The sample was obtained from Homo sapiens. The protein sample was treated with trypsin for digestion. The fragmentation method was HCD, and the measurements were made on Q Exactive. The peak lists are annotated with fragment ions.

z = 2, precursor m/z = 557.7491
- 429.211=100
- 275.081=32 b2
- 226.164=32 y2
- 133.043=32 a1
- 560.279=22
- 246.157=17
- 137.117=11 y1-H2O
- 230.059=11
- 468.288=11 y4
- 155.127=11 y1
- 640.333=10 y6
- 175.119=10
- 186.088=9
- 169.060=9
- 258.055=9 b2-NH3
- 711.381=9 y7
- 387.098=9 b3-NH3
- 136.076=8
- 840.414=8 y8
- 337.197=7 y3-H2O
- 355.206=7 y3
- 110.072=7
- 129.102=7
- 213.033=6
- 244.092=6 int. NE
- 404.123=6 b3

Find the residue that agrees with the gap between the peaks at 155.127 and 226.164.
The residue mass of alanine (A) is 71.037, which matches the gap of 71.037.

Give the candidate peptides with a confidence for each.
C(+57.02)NEAGDIEAK(+8.01)
Estimated confidence: secure
Runners-up: nothing close

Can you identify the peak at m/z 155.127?
m/z 155.127 is y1: the last residue (K), charge 1+.